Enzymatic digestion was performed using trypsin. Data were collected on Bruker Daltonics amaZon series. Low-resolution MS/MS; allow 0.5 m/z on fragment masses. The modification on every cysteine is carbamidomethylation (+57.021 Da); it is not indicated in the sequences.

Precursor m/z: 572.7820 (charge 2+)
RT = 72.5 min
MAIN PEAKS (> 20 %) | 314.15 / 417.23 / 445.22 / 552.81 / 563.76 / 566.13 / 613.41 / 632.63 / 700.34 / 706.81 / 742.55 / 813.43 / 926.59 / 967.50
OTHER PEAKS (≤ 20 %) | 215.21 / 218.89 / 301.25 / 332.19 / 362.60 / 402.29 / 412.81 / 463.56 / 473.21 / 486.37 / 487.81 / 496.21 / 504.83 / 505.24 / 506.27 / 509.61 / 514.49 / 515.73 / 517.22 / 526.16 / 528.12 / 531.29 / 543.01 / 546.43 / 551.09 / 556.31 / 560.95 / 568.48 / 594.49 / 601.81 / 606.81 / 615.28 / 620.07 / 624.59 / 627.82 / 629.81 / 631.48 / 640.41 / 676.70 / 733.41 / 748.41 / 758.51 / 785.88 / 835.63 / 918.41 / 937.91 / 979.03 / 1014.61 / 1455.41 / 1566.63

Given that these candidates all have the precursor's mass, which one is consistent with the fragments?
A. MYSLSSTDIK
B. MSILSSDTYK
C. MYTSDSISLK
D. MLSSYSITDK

MSILSSDTYK, option B.

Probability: 0.99
Fragment annotation:
- 563.76: prec-H2O++
- 700.34: y6
- 813.43: y7
- 926.59: y8
- 314.15: b3-H2O
- 417.23: a4
- 445.22: b4
- 613.41: y5
- 332.19: b3
- 526.16: y4
- 218.89: b2